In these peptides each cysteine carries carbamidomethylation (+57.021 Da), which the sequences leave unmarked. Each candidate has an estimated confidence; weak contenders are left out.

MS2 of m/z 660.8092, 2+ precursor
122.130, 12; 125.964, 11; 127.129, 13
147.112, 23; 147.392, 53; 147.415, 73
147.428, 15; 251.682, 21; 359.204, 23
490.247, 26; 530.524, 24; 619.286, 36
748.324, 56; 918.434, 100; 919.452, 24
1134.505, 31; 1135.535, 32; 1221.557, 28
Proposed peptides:
* VSSEGLEEMSPR (almost certain)
Mods: none
Formula: C53H89N15O22S
Calculated mass: 1319.6027 Da
Bonds covered: 7 of 11
From protein: Transcription factor capicua isoform X1 (LOC113499164, A0A7E5W3W3)
Location: 1642-1653
Protein's organism: Trichoplusia ni
Order not shown by the fragments: S3-E4, G5-L6, S10-R12
Interpreted peaks:
918.43 → y8
748.32 → y6
619.29 → y5
1134.51 → y10
1221.56 → y11
490.25 → y4
359.20 → y3

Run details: The study's record names Spodoptera frugiperda and Trichoplusia ni. Experimental condition: strain: High Five; material: cells; extract: tryptic peptides, high pH reversed-phase prefractionated; method: MaxQuant Andromeda peak list, HCD FTMS. The peptides come from proteins digested with trypsin. The peak lists were processed by MaxQuant, which moves fragments of known charge to their 1+ m/z.